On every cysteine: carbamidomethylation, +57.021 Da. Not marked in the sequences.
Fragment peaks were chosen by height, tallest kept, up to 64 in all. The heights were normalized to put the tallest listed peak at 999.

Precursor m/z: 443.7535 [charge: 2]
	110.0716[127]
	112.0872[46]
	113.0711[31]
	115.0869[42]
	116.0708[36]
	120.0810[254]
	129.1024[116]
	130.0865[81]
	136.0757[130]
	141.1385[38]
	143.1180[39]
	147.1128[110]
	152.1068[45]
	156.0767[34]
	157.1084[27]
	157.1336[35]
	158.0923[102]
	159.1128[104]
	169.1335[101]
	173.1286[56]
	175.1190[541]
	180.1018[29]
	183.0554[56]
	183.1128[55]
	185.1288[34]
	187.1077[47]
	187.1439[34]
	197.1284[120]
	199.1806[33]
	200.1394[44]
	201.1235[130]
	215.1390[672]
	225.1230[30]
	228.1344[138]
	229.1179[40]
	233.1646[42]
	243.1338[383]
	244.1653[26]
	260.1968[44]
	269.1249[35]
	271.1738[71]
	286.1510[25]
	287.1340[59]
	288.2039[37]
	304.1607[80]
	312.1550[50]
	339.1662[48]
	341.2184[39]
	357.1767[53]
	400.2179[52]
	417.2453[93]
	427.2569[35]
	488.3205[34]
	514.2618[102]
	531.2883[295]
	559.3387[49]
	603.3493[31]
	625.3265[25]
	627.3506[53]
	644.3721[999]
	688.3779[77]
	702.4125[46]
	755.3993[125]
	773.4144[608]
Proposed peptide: IELNLER
Match confidence: very high
Also possible: none
Modified residues: none
Elemental formula: C38H67N11O13
Mass error: +0.5 ppm
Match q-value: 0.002
Measured neutral mass: 885.492 Da
Stretches of unproven order: none
Ions assigned: [(644.3721, "y5"), (215.1390, "a2"), (773.4144, "y6"), (175.1190, "y1"), (243.1338, "b2"), (531.2883, "y4"), (228.1344, "int(LN)"), (755.3993, "y6-H2O"), (514.2618, "y4-NH3"), (158.0923, "y1-NH3"), (417.2453, "y3"), (304.1607, "y2"), (287.1340, "y2-NH3"), (627.3506, "y5-NH3"), (357.1767, "int(ELN)"), (400.2179, "y3-NH3"), (339.1662, "int(ELN-H2O)"), (112.0872, "imm R-NH3"), (200.1394, "int(LN-CO)"), (341.2184, "int(LNL)"), (225.1230, "b2-H2O"), (157.1084, "y1-H2O"), (286.1510, "y2-H2O")]

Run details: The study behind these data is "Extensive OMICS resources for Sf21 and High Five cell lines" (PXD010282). Species listed for the study: Spodoptera frugiperda and Trichoplusia ni. Sample details: strain: Sf21; material: cells; extract: tryptic peptides, high pH reversed-phase prefractionated; method: MaxQuant Andromeda peak list, HCD FTMS. Protease for the digest: trypsin. Multiply charged fragments may be listed at their singly charged m/z, since the data were charge-deconvoluted.